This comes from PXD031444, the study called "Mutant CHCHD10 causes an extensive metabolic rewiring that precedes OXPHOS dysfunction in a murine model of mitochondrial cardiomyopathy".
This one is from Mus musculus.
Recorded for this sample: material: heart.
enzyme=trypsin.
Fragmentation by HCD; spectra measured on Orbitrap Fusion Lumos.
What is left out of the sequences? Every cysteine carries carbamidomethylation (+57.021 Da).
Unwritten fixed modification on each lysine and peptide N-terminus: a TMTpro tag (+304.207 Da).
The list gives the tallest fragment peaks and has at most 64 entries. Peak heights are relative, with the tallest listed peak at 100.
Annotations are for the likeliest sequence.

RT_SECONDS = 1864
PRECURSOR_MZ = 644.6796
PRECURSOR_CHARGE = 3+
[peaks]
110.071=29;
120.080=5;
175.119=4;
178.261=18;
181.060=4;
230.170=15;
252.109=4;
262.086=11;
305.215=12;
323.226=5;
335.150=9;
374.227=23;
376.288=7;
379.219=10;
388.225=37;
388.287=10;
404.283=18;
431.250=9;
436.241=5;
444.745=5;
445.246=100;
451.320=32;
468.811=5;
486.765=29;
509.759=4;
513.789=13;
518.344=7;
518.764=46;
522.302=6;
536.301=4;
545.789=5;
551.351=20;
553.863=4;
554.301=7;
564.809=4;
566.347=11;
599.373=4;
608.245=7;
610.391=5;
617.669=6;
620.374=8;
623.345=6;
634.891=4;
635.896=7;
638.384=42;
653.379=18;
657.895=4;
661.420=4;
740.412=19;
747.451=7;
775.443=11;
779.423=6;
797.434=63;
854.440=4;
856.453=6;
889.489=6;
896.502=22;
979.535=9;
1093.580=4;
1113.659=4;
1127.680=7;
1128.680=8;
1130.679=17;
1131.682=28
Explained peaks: 451.320 (y1); 566.347 (y2); 653.379 (y3); 740.412 (y4); 797.434 (y5); 896.502 (y6); 404.283 (b1); 551.351 (b2); 638.384 (b3); 775.443 (b4); 388.225 (b4 2+); 889.489 (b5); 445.246 (b5 2+); 518.764 (b6 2+); 779.423 (y5-H2O); 979.535 (y7-CH4SO); 1093.580 (y8-CH4SO); 620.374 (b3-H2O); 379.219 (b4-H2O 2+); 436.241 (b5-H2O 2+); 509.759 (b6-H2O 2+); 376.288 (a1); 610.391 (a3); 747.451 (a4); 623.345 (prec-CH4SO 3+); 252.109 (internal HN); 262.086 (internal NM[Oxidation]); 110.071 (immonium H); 120.080 (immonium F); 305.215 (whole tag)
Sequence: VFSHNM[Oxidation]VGSSDK
Chance of being right: 99%
Mods: oxidation on M6
Formula: C71[13C]14H136N18[15N]4O26S
Explained intensity: 66%
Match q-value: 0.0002
Order taken from the database: none